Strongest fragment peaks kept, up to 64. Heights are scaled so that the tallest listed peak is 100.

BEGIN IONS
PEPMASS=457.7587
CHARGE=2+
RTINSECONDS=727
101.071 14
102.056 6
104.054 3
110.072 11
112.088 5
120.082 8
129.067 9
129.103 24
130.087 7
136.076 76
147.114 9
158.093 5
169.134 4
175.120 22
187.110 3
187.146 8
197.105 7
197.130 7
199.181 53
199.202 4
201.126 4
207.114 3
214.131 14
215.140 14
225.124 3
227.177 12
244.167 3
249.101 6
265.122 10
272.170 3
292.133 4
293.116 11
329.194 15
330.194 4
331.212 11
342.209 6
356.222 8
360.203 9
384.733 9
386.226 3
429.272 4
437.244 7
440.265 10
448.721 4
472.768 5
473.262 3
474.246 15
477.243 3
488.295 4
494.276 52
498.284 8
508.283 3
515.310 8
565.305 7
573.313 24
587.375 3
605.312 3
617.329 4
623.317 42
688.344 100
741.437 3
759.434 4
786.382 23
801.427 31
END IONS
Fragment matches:
175.12 → y(1) +R
360.20 → y(3) +NA
474.25 → y(4) +N
573.31 → y(5) +V
688.34 → y(6) +D
801.43 → y(7) +L
227.18 → b(2) +LL
342.21 → b(3) +D
158.09 → y(1)-NH3
199.18 → a(2)
112.09 → imm R-NH3
ID: LLDVNNAR
Conf.: very strong, 99%
Formula: C38H67N13O13
Theoretical neutral mass: 913.4981 Da
Error: +5.2 ppm
Share of listed intensity explained: 35%
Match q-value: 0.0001
Protein: Acetate kinase (DEACI_2531, A0A8S0WZP9)
Residues: 164-171
Protein's organism: Acididesulfobacillus acetoxydans
Neutral mass: 913.503 Da
Order not shown by the fragments: N6-A7

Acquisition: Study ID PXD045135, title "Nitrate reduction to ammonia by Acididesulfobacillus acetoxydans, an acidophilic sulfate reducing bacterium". Source organism: Acididesulfobacillus acetoxydans. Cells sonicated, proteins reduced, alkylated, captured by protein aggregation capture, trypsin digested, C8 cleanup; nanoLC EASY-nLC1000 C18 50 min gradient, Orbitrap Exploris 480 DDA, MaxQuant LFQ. The sample: strain: DSM 29876; material: cells; medium: anoxic basal medium with glycerol and yeast extract; time: mid-exponential phase; treatment: nitrate as electron acceptor (20 mM nitrate). Proteins were digested with trypsin. Run on Orbitrap Exploris 480, fragmented with HCD.